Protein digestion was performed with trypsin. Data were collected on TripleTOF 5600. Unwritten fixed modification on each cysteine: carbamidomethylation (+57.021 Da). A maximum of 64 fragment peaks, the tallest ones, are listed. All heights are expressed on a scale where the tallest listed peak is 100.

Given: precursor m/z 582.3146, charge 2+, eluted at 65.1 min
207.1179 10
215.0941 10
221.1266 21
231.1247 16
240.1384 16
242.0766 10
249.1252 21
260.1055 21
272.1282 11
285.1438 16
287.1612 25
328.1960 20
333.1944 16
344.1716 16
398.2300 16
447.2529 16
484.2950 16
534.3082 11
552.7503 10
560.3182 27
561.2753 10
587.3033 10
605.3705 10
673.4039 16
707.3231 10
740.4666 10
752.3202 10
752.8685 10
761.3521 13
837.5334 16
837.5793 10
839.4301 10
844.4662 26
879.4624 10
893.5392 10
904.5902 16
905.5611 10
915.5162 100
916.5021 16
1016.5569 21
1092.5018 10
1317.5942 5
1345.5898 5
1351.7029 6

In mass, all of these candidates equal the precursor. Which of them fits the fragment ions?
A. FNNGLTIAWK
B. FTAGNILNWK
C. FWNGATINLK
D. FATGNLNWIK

(B)

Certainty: high
Fragment annotation: 221.1266 = a2, 249.1252 = b2, 333.1944 = y2, 560.3182 = y4, 673.4039 = y5, 844.4662 = y7, 915.5162 = y8, 1016.5569 = y9